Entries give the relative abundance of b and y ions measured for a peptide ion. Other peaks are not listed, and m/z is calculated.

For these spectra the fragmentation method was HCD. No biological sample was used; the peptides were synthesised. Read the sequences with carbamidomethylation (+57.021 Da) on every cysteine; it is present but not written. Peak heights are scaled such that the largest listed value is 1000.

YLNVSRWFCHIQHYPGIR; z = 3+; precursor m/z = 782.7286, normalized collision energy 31
1363.636 143 b10
1280.632 34 y10
1226.578 254 b9
1120.601 81 y9
1092.058 71 y17++
1066.547 120 b8
1035.516 479 y16++
983.542 273 y8
978.494 136 y15++
952.954 114 b14++
928.960 214 y14++
919.478 35 b7
870.458 1000 y7
807.393 63 y12++
802.893 303 b12++
742.399 759 y6
738.864 264 b11++
733.399 88 b6
682.322 531 b10++
640.819 78 y10++
605.341 495 y5
560.804 99 y9++
492.275 101 y8++
442.277 654 y4
391.198 96 b3
371.703 111 y6++
345.224 17 y3
277.155 204 b2
175.119 273 y1

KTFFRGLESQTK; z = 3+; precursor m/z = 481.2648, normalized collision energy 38
1212.637 14 y10
1194.627 14 b10
1065.569 76 y9
979.536 34 b8
918.500 28 y8
762.399 122 y7
737.409 9 b6
705.378 80 y6
680.388 14 b5
657.346 612 y11++
648.341 154 b11++
606.822 395 y10++
597.817 87 b10++
592.294 162 y5
533.788 177 b9++
533.288 190 y9++
524.287 61 b4
490.272 47 b8++
463.251 300 y4
459.754 47 y8++
425.750 26 b7++
377.218 17 b3
376.219 59 y3
353.193 9 y6++
248.160 1000 y2
230.150 386 b2
147.113 870 y1

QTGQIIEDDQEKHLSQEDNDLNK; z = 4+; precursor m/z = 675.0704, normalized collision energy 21
1085.498 14 y18++
1062.470 27 y9
1028.956 65 y17++
975.438 22 y8
964.435 21 y16++
906.922 20 y15++
861.918 9 b15++
857.072 47 y22+++
851.056 20 b22+++
849.408 18 y14++
847.379 37 y7
823.389 258 y21+++
813.042 9 b21+++
804.382 22 y20+++
785.379 23 y13++
775.347 15 b20+++
761.696 530 y19+++
724.001 1000 y18+++
720.857 16 y12++
718.337 96 y6
698.991 9 b18+++
693.331 31 b12++
686.307 486 y17+++
660.648 21 b17+++
656.810 31 y11++
643.292 119 y16+++
641.362 22 b6
604.950 89 y15+++
603.310 43 y5
588.281 35 y10++
574.948 10 b15+++
566.608 30 y14+++
545.937 14 b14+++
531.739 20 y9++
528.278 46 b5
489.267 9 y4
488.223 26 y8++
480.907 11 y12+++
424.193 9 y7++
415.194 20 b4
374.240 42 y3
287.135 107 b3
261.156 19 y2
230.114 89 b2
147.113 26 y1